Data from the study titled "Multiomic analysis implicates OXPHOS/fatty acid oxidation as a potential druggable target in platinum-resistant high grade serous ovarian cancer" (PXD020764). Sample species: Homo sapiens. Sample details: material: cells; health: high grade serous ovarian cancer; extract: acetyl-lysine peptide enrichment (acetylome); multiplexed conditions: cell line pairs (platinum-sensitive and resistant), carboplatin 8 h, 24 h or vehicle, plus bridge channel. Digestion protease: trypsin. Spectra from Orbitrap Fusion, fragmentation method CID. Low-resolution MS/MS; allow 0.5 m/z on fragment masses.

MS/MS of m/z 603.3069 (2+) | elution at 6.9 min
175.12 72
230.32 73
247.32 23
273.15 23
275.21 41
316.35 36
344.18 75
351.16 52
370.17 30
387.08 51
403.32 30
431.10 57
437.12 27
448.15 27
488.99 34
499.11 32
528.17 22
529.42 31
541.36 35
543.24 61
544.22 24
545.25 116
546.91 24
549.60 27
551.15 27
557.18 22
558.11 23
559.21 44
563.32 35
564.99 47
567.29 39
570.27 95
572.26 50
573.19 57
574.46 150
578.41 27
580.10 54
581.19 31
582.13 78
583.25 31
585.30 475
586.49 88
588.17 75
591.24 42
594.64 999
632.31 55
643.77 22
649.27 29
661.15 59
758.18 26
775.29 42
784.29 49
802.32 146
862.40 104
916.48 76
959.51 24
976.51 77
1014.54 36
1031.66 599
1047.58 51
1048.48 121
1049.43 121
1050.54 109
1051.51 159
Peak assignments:
* 175.12 = y1 +R
* 574.46 = y4 +K[Acetyl]ND
* 775.29 = y6 +NS
* 862.40 = y7 +S
* 344.18 = b1 +[TMT6plex]-N
* 545.25 = b3 +SN
* 632.31 = b4 +S
* 802.32 = b5 +K[Acetyl]
* 916.48 = b6 +N
* 1031.66 = b7 +D
* 273.15 = y2-17
* 528.17 = b3-17
* 1014.54 = b7-17
* 403.32 = a2
* 594.64 = p-18^2
Rank 1: [TMT6plex]-NSNSK[Acetyl]NDR
Probability: 99%
Modified residues: a TMT 6/10/11-plex tag on the N-terminus and acetylation on K5; Chemical formula: C44[13C]4H81N16[15N]O19; Precursor mass error: -0.6 ppm; Share of listed intensity explained: 47%; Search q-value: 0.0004; Protein's organism: Homo sapiens; Measured neutral mass: 1204.599 Da; Order not fixed by the main ion series: none